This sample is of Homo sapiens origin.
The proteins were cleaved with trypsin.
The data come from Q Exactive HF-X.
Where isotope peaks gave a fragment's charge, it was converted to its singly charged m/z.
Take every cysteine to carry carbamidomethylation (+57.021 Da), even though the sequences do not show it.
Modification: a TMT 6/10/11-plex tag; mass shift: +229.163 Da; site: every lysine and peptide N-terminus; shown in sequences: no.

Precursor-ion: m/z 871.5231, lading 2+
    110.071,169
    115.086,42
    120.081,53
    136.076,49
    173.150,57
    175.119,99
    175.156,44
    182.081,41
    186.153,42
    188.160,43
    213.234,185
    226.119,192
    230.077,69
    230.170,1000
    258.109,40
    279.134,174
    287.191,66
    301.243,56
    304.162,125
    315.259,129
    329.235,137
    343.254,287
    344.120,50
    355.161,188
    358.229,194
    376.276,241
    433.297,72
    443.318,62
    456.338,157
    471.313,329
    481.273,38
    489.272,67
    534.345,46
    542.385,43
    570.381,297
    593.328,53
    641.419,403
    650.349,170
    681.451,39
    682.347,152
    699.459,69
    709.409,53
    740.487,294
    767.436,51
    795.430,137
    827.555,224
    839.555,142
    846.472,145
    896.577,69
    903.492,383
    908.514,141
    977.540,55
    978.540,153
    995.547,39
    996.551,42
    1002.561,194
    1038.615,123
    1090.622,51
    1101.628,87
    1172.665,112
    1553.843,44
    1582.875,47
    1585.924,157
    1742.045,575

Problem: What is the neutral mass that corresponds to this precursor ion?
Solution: By the relation M = (m/z − 1.00728) × 2, M is 1741.032 Da.

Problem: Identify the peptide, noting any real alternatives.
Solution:
  GALVAVVGPVGCGK: 99%

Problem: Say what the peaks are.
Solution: tag ion (230.170), b1 (287.191), b2 (358.229), y1 (376.276), y2 (433.297), a3 (443.318), b3 (471.313), a4 (542.385), b4 (570.381), y3 (593.328), b5 (641.419), y4 (650.349), b6 (740.487), b7 (839.555), y6 (846.472), b8 (896.577), y7 (903.492), y8 (1002.561), y9 (1101.628), y10 (1172.665), precursor (1742.045)

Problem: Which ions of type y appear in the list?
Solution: y1, y2, y3, y4, y6, y7, y8, y9 and y10.

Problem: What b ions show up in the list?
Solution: b1, b2, b3, b4, b5, b6, b7 and b8.

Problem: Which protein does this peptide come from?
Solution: ATP-binding cassette sub-family C member 3 (ABCC3, O15438), residues 654 to 667.

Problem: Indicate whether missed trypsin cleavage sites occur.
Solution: There are none.